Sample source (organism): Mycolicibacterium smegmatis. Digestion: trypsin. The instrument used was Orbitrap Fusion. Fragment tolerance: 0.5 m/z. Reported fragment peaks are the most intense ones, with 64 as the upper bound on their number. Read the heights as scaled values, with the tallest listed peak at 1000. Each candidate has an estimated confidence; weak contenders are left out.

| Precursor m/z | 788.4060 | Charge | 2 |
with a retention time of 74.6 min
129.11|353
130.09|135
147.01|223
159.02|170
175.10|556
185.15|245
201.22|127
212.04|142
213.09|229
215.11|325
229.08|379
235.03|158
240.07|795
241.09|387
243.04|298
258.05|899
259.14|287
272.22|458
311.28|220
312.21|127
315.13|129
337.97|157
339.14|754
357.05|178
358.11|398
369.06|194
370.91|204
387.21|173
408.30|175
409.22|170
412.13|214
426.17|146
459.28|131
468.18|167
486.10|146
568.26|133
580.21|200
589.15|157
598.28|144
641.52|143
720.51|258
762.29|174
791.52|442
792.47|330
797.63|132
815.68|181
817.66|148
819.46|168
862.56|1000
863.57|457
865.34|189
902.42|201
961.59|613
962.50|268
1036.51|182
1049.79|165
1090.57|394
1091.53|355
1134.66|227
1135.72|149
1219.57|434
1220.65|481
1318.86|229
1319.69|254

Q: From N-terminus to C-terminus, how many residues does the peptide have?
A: A total of 14 residues.

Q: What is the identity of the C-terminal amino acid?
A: R = arginine.

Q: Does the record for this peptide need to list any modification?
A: Modifications to report: none.

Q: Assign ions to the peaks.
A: y1 175.10 | b2-H2O 240.07 | b2 258.05 | b3-H2O 339.14 | b3 357.05 | y3 387.21 | b4-H2O 468.18 | b4 486.10 | y5 589.15 | b5-NH3 598.28 | y6 720.51 | y7 791.52 | y8 862.56 | y8 13C 863.57 | y9 961.59 | y9 13C 962.50 | y10 1090.57 | y11 1219.57 | y12 1318.86

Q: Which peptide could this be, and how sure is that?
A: EQVEEVAAMTTLVR (secure)

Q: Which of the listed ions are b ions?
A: b2, b3 and b4.

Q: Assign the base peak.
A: m/z 862.56 is labelled y8, which refers to the last 8 residues (AAMTTLVR), charge 1+.

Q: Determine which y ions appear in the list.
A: y1, y3, y5, y6, y7, y8, y9, y10, y11 and y12.

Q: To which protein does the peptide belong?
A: Ferritin BfrB (bfrB, A0R647), residues 131 to 144.